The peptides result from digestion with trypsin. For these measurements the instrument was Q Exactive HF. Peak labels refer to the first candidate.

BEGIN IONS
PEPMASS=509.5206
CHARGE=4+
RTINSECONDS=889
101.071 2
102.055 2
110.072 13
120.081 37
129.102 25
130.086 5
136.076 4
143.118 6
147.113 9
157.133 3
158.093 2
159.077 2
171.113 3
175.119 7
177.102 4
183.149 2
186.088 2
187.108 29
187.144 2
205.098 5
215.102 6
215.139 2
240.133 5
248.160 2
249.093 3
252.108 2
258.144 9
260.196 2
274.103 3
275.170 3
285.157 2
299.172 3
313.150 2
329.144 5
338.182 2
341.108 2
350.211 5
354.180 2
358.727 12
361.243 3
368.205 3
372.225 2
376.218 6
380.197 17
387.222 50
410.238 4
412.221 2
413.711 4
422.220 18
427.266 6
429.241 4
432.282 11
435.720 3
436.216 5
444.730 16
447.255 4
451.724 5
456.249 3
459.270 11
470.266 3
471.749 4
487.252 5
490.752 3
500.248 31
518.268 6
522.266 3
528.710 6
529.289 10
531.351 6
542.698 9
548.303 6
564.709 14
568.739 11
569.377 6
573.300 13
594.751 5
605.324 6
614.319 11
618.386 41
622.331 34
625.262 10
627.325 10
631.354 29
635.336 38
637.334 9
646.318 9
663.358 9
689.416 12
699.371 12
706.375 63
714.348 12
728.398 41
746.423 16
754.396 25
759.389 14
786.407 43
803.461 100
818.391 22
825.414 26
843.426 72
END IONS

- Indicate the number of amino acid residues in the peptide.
  Length: 19 residues.

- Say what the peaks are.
  y1 (147.113), y2 (275.170), y3 (376.218), y4 (447.255), y5 (548.303), y6 (635.336), y7 (706.375), y8 (843.426), y8(2+) (422.220), y9(2+) (471.749), y12(2+) (646.318), y16(3+) (573.300), b2 (205.098), b6 (631.354), y1-H2O (129.102), y1-NH3 (130.086), y2-NH3 (258.144), y4-H2O (429.241), y8-H2O (825.414), y8-NH3(2+) (413.711), y12-CH4SO(2+) (614.319), a2 (177.102), int QGL (299.172), int TVH (338.182), int GIKQ (427.266), imm Q (101.071), imm H (110.072), imm F (120.081)

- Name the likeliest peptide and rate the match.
  FGIKQGLM[Oxidation]TTVHASTATQK 0.99

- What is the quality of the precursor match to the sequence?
  m/z calculated: 509.5215. Resulting error: -1.7 ppm.

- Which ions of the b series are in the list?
  b2 and b6.